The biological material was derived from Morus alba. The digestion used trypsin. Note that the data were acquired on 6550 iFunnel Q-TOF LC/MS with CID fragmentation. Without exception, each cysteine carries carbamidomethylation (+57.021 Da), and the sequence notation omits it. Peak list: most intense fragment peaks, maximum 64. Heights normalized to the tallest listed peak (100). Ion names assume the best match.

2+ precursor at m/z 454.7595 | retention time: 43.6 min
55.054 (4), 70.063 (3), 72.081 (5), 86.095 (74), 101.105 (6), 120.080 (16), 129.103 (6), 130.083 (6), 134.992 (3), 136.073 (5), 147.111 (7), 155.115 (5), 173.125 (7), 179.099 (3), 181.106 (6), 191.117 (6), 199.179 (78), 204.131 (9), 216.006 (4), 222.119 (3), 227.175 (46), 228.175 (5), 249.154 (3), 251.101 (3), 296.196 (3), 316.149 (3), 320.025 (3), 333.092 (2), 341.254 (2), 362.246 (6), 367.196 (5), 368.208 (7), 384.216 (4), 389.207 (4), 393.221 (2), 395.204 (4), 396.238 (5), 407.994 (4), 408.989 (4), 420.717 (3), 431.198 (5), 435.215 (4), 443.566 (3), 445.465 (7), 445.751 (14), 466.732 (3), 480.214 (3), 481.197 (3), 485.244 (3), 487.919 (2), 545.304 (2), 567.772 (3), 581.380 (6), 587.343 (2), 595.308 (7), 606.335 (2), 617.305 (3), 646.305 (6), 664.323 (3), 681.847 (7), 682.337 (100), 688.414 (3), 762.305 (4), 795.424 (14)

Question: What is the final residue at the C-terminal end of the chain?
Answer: The residue is lysine (K).

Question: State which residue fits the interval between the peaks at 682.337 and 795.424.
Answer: Gap of 113.087 observed, consistent with residue mass 113.084 for leucine or isoleucine (L/I).

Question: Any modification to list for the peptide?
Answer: No, nothing to report.

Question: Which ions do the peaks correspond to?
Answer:
147.11  y1+
204.13  y2+
367.20  y3+
595.31  y5+
682.34  y6+
795.42  y7+
227.18  b2+
129.10  y1-H2O+
664.32  y6-H2O+
389.21  y7-H2O++
296.20  b3-H2O+
199.18  a2+
445.75  p-H2O++
316.15  SLD internal
86.10  immonium L/I
136.07  immonium Y

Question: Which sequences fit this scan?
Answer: ILSLDYGK (99%)